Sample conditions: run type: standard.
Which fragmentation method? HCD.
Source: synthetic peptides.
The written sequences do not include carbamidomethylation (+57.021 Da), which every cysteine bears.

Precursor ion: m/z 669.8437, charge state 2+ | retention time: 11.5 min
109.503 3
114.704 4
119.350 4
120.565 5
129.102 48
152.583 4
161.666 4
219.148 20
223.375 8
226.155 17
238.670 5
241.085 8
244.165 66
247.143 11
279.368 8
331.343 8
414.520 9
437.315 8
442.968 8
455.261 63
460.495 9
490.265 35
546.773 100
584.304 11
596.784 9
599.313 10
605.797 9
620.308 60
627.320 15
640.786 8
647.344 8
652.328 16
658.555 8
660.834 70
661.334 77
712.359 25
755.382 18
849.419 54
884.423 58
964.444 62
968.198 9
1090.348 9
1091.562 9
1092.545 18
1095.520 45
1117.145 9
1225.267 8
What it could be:
1) VFKDHQEPNPK | almost certain
Modified residues: none
Molecular formula: C60H91N17O18
Precursor error: +0.0 ppm
Matched intensity: 82%
Bond coverage: 9 of 10
Precursor neutral mass: 1337.673 Da
Annotated peaks: y2 = 244.165, y4 = 455.261, y5 = 584.304, y6 = 712.359, y7 = 849.419, y8 = 964.444, y9 = 1092.545, y9++ = 546.773, y10++ = 620.308, b2 = 247.143, b4 = 490.265, b5 = 627.320, b6 = 755.382, b7 = 884.423, b9 = 1095.520, b10++ = 596.784, y1-H2O = 129.102, y2-H2O = 226.155, a2 = 219.148, precursor-H2O++ = 660.834, precursor-NH3++ = 661.334